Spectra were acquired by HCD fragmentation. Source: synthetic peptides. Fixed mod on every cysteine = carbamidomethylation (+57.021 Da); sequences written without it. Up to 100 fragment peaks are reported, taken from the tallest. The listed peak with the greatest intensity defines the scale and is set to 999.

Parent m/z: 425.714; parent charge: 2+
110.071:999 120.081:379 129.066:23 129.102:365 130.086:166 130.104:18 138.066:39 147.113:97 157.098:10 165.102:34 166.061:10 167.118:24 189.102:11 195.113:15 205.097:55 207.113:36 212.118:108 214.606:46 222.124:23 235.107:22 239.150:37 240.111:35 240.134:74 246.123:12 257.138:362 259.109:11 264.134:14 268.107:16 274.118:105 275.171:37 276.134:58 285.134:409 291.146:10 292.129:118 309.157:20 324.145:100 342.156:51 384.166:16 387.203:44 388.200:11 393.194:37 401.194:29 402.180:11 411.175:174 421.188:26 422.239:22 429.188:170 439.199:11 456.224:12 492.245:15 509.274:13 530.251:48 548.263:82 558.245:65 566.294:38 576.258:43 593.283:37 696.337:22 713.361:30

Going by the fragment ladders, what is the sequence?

The precursor has m/z 425.714 and charge 2+, which gives a neutral mass of 849.413 Da.

y series (read from the C-terminus; start 19.018, water plus a proton):
y1 147.113: +128.095 = K
y2 275.171: +128.058 = Q
y3 422.239: +147.068 = F
y4 509.274: +87.035 = S
y5 566.294: +57.020 = G
y6 713.361: +147.067 = F
From the last y ion up to MH+: 137.06 = H

b ions, from the N-terminus, starting at a proton (1.007):
b2 285.134: +284.127 = tentatively F + H, order unknown
b3 342.156: +57.022 = G
b4 429.188: +87.032 = S
b5 576.258: +147.070 = F
MH+ minus water minus the last b ion: 256.15 = tentatively K + Q, order unknown

Match = HFGSFQK, mass (calc.) = 849.413 Da.

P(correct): 99%
Labelled peaks:
110.07 → immonium H
120.08 → immonium F
129.10 → y1-H2O+
130.09 → y1-NH3+
147.11 → y1+
205.10 → FG internal
207.11 → SF-CO internal
235.11 → SF internal
257.14 → a2+
274.12 → FGS-H2O internal
275.17 → y2+
276.13 → FQ internal
285.13 → b2+
292.13 → FGS internal
324.15 → b3-H2O+
342.16 → b3+
401.19 → a4+
411.18 → b4-H2O+
422.24 → y3+
429.19 → b4+
439.20 → FGSF internal
492.25 → y4-NH3+
509.27 → y4+
548.26 → a5+
558.25 → b5-H2O+
566.29 → y5+
576.26 → b5+
696.34 → y6-NH3+
713.36 → y6+